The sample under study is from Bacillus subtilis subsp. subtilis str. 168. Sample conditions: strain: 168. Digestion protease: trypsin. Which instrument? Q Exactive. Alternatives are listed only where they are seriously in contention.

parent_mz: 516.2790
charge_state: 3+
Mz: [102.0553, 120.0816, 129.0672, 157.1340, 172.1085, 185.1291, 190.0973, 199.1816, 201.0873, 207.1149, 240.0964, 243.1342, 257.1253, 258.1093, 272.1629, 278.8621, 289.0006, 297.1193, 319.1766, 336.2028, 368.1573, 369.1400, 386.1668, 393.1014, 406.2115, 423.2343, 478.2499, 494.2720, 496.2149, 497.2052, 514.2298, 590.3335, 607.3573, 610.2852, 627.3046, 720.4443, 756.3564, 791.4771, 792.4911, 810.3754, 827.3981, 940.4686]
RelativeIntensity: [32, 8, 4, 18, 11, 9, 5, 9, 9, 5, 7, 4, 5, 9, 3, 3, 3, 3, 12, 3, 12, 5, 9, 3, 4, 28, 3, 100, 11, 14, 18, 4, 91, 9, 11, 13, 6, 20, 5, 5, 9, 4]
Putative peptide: QGAEQIEAILASFR(me)
Confidence in the match: fairly high
Calculated mass: 1545.8151 Da
Matched intensity: 93%
Backbone bonds with an ion: 10 of 13
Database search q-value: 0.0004
From protein: Phosphoglucomutase (pgcA, P18159)
Position in protein: 467-480
Precursor neutral mass: 1545.815 Da
Fragment ions: y(4) = 494.27 | y(5) = 607.36 | E immonium = 102.06 | y(3) = 423.23 | y(7) = 791.48 | internal AI-CO = 157.13 | b(5) = 514.23 | b(5)-NH3 = 497.21 | y(6) = 720.44 | b(4)-H2O = 368.16 | y(2)-NH3 = 319.18 | y(1)-NH3 = 172.11 | b(6) = 627.30 | b(5)-H2O = 496.21 | b(8) = 827.40 | internal EQ = 258.11 | internal AE = 201.09 | b(4) = 386.17 | b(6)-NH3 = 610.29 | internal AI = 185.13 | F immonium = 120.08 | b(3)-NH3 = 240.10 | b(7) = 756.36 | b(8)-NH3 = 810.38 | b(4)-NH3 = 369.14 | b(3) = 257.13 | internal IE = 243.13 | y(3)-NH3 = 406.21 | b(9) = 940.47 | y(5)-NH3 = 590.33 | internal GA = 129.07 | y(2) = 336.20 | internal LAS = 272.16